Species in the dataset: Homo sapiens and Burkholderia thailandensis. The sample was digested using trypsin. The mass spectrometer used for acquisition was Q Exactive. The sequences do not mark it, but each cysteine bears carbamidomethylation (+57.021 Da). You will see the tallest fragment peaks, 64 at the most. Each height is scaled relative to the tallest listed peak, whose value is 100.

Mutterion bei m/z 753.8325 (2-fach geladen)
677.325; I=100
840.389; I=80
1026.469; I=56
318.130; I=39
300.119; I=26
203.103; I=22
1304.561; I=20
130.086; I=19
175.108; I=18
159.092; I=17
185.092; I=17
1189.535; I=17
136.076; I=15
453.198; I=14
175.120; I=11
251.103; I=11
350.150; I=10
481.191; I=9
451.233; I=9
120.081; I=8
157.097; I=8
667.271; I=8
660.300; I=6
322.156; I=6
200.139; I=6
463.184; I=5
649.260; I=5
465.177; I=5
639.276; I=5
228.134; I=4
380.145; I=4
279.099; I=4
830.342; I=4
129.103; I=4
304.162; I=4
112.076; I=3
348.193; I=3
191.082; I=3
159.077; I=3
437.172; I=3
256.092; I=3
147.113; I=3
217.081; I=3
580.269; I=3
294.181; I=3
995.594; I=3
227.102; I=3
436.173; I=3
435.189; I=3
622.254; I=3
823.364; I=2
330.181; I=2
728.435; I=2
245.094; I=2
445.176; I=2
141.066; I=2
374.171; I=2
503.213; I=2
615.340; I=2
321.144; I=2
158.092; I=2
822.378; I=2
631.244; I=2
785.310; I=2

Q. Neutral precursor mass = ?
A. That works out to 1505.650 Da: (m/z − 1.00728) × 2.

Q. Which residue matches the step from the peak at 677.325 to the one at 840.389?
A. A gap of 163.064 fits tyrosine (Y), residue mass 163.063.

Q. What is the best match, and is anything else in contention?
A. TTDYWYPEFER
How sure: high
Lower-ranked matches: nothing close

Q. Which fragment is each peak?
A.
120.081	imm F
136.076	imm Y
158.092	y1-NH3
159.092	imm W
175.108	a2
175.120	y1
185.092	b2-H2O
203.103	b2
217.081	internal-TD
227.102	internal-PE
251.103	internal-DY-CO
279.099	internal-DY
300.119	b3-H2O
304.162	y2
318.130	b3
322.156	internal-YW-CO
350.150	internal-YW
374.171	internal-PEF
380.145	internal-TDY
451.233	y3
453.198	a4
463.184	b4-H2O
465.177	internal-DYW
481.191	b4
503.213	internal-PEFE
580.269	y4
639.276	a5
649.260	b5-H2O
660.300	y5-NH3
667.271	b5
677.325	y5
822.378	y6-H2O
823.364	y6-NH3
830.342	b6
840.389	y6
1026.469	y7
1189.535	y8
1304.561	y9

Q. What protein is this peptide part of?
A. dTDP-4-dehydrorhamnose 3,5-epimerase (rfbC, G3LYL2, Burkholderia thailandensis), residues 135 to 145; it is shared, with other genes numbering 1.

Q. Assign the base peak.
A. You are looking at y5 at m/z 677.325, which corresponds to the last 5 residues (PEFER), charge 1+.